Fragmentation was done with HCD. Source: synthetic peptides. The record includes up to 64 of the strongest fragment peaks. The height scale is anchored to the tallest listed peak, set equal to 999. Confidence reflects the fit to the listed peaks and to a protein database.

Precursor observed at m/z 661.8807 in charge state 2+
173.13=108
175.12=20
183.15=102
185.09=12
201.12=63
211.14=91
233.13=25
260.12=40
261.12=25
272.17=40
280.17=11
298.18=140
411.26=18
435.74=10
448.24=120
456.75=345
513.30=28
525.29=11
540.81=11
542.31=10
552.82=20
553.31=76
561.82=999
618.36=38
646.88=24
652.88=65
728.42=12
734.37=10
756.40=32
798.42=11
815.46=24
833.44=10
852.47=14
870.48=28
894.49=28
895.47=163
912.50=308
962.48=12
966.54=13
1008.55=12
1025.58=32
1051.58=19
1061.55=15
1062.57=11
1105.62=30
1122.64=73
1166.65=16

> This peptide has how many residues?
Residue count: 12.

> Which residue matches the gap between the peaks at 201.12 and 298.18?
Spacing 97.06 -> proline (P), residue mass 97.05.

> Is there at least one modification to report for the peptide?
No, nothing to report.

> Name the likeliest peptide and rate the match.
* SLPLPSSVNRPR 0.98

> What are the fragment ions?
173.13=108 [a2]
175.12=20 [y1]
183.15=102 [LP-CO internal]
185.09=12 [PS internal]
201.12=63 [b2]
211.14=91 [LP internal]
233.13=25 [n/a]
260.12=40 [n/a]
261.12=25 [n/a]
272.17=40 [y2]
280.17=11 [b3-H2O]
298.18=140 [b3]
411.26=18 [b4]
435.74=10 [n/a]
448.24=120 [y8-NH3++]
456.75=345 [y8++]
513.30=28 [y9++]
525.29=11 [y4-NH3]
540.81=11 [n/a]
542.31=10 [y4]
552.82=20 [y10-H2O++]
553.31=76 [y10-NH3++]
561.82=999 [y10++]
618.36=38 [y11++]
646.88=24 [n/a]
652.88=65 [precursor-H2O++]
728.42=12 [y6]
734.37=10 [n/a]
756.40=32 [n/a]
798.42=11 [y7-NH3]
815.46=24 [y7]
833.44=10 [n/a]
852.47=14 [n/a]
870.48=28 [n/a]
894.49=28 [y8-H2O]
895.47=163 [n/a]
912.50=308 [y8]
962.48=12 [n/a]
966.54=13 [n/a]
1008.55=12 [y9-NH3]
1025.58=32 [y9]
1051.58=19 [n/a]
1061.55=15 [n/a]
1062.57=11 [n/a]
1105.62=30 [n/a]
1122.64=73 [y10]
1166.65=16 [n/a]